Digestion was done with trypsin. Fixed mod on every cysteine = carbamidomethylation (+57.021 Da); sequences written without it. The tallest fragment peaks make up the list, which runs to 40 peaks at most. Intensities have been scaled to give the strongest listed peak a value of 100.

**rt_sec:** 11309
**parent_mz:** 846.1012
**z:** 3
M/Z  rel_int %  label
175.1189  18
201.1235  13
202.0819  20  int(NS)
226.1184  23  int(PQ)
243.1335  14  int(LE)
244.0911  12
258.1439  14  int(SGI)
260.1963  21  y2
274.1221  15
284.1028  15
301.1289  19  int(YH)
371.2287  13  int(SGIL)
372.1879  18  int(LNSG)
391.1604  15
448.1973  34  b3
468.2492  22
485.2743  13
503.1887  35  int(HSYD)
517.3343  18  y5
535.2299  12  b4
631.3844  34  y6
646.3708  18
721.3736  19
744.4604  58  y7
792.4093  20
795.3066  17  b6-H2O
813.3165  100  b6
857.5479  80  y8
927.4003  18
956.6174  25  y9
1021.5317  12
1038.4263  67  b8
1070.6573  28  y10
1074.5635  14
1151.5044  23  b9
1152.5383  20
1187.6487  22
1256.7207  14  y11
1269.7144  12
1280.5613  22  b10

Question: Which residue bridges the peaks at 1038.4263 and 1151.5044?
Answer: Subtraction gives 113.0781, which matches the residue mass of leucine or isoleucine (L/I) (113.0841).

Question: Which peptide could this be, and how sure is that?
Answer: FYHSYDPQLEWNVLLNSGILK
Match confidence: 99%

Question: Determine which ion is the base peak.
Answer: m/z 813.3165: b6, the first 6 residues (FYHSYD), charge 1+.

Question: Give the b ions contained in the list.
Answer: b3, b4, b6, b8, b9 and b10.

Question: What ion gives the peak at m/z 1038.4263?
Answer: Peak m/z 1038.4263 -> b8: the first 8 residues (FYHSYDPQ), charge 1+.

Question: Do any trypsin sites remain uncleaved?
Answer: Missed cleavages: none.